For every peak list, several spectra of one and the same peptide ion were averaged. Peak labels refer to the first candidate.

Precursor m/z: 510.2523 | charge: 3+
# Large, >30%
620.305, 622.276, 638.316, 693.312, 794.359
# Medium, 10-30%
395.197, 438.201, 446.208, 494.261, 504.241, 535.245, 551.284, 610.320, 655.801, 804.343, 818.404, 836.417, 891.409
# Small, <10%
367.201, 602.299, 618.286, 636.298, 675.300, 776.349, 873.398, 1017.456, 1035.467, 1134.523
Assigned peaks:
m/z 367.201: a4
m/z 395.197: b4
m/z 446.208: y8^2+
m/z 494.261: b5
m/z 504.241: precursor-H2O^3+
m/z 535.245: y4
m/z 551.284: b6
m/z 610.320: a7
m/z 620.305: b7-H2O
m/z 622.276: y5
m/z 636.298: y12^2+
m/z 638.316: b7
m/z 655.801: y13-H2O^2+
m/z 675.300: y6-H2O
m/z 693.312: y6
m/z 776.349: y7-H2O
m/z 794.359: y7
m/z 818.404: b9-H2O
m/z 836.417: b9
m/z 873.398: y8-H2O
m/z 891.409: y8
m/z 1017.456: y10-H2O
m/z 1035.467: y10
m/z 1134.523: y11
Suggested sequence: SIGHVGSPTASC[+57.0215]EVK, probability 99%
Modified residues: carbamidomethylation on C12 | Molecular formula: C63H105N19O23S | Intensity explained: 93% | Bonds covered: 9 of 14 | Stretches of unproven order: S1-G3, C12-K15

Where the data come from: The sample derives from Zea mays. MS/MS fragmentation: CID.